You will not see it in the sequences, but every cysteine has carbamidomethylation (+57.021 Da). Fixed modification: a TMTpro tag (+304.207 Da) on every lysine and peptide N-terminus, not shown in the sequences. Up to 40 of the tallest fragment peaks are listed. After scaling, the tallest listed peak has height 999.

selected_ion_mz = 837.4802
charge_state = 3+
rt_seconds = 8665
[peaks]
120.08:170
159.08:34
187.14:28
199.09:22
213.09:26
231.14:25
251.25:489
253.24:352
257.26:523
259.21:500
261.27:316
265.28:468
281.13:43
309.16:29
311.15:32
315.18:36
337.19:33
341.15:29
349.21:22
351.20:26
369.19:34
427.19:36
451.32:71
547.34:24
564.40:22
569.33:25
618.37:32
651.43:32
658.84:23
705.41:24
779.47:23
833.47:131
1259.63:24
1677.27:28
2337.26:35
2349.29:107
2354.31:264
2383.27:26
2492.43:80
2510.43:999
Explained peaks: 2510.43 parent
Leading candidate: TDLVSEEELNKLAATIR
Certainty: 0.60
Other contenders: ELVERRQDQLGVMSLK isolated at M+1 (0.10)
More than one sequence is compatible with the scan.

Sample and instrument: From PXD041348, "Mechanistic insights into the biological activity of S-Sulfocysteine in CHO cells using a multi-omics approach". Organism(s): Cricetulus griseus. Conditions of this sample: run type: fraction series; strain: CHO-K1 GS; material: cells; extract: tryptic peptides, high pH reversed-phase fraction; fraction: fraction 3. The protease here was trypsin. Spectra were acquired on timsTOF Pro.